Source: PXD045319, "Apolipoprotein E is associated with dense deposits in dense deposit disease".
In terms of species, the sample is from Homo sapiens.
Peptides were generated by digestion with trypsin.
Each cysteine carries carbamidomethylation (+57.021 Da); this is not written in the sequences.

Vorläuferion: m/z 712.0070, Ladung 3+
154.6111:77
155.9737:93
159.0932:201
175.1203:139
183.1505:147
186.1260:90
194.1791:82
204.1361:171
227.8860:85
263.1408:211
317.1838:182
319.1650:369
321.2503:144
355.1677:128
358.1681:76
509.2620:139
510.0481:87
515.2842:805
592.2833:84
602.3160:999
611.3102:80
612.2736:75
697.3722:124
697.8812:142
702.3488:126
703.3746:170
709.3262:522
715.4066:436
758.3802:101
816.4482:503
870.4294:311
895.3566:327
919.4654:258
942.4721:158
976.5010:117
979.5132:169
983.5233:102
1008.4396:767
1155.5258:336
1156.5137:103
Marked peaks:
204.1361 y2 +GK
319.1650 y3 +D
515.2842 y5 +PV
602.3160 y6 +S
715.4066 y7 +L
816.4482 y8 +T
979.5132 y9 +Y
895.3566 b7
1008.4396 b8 +I
1155.5258 b9 +F
186.1260 y2-18
Sequence: DKPM[+15.9949]YDEIFYTLSPVDGK
Match confidence: 99%
Other candidates: none in contention
Modified residues: oxidation on M4 | Formula: C97H144N20O32S | Theoretical neutral mass: 2132.9976 Da | Precursor error: +0.7 ppm | Explained intensity: 54% | Bond coverage: 9 of 17 | Species: Homo sapiens | Residues the ladder does not order: D1-E7, P14-V15, G17-K18